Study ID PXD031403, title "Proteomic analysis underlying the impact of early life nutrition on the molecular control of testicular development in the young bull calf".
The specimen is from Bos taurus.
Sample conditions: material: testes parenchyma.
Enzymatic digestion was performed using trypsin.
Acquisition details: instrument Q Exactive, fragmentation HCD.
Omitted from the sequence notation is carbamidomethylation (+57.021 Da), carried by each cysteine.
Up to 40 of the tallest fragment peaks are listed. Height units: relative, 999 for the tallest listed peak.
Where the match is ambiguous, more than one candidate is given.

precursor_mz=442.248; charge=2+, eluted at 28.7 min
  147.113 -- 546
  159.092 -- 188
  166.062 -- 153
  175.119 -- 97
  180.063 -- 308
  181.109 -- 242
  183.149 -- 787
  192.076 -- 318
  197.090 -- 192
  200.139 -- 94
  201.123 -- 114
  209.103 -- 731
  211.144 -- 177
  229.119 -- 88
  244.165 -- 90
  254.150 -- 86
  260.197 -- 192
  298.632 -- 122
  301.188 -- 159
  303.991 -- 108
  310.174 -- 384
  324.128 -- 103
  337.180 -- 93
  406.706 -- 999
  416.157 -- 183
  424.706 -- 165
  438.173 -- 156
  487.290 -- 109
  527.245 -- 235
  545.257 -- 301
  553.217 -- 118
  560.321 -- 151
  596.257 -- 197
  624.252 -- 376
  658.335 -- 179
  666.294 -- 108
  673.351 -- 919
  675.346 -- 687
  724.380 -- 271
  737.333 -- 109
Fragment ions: none made
Proposed peptides: no confident match
Precursor neutral mass: 882.481 Da